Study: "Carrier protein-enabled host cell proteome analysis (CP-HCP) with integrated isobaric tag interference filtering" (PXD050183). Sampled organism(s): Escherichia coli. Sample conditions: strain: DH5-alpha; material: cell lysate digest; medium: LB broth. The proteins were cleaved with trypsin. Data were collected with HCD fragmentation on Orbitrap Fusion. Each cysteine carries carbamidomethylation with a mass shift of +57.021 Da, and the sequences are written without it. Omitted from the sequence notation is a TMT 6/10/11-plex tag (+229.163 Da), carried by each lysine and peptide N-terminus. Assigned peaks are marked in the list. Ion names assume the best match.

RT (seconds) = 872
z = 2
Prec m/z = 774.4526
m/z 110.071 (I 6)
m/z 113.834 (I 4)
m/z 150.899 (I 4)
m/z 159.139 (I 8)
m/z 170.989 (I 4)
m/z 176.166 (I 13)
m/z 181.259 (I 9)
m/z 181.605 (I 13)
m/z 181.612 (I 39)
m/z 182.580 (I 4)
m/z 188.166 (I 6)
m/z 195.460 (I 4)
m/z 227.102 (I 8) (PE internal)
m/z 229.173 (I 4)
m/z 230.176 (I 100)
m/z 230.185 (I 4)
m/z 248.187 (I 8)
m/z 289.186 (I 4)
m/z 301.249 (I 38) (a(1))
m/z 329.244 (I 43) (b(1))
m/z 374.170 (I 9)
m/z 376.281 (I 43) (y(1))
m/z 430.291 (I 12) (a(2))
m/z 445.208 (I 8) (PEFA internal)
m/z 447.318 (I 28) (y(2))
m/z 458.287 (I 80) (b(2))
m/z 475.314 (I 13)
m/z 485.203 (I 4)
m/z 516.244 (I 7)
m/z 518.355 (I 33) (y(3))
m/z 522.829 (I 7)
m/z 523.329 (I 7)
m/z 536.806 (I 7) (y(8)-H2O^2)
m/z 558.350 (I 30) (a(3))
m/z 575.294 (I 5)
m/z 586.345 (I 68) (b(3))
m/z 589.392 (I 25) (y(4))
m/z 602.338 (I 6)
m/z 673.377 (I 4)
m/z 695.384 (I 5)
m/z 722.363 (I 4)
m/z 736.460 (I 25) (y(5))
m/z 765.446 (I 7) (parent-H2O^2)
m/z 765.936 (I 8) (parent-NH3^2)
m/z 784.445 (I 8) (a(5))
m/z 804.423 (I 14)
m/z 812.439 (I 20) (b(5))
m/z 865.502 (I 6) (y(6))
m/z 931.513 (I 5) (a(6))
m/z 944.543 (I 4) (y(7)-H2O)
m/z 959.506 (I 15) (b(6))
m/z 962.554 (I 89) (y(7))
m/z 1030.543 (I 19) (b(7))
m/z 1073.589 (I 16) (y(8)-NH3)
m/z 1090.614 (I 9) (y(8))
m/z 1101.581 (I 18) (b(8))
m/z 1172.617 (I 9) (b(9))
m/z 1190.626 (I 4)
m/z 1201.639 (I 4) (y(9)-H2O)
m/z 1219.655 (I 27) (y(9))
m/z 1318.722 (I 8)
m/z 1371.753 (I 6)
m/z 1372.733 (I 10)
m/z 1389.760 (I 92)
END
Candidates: {"VQ(deam)QPEFAAAK": "99%"}
Modifications: deamidation on Q2
Elemental formula: C65[13C]8H116N14[15N]2O20
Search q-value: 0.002
Protein: Isocitrate lyase (aceA, P0A9G6)
Protein's organism: Escherichia coli
Observed mass: 1546.891 Da
Residues the ladder does not order: none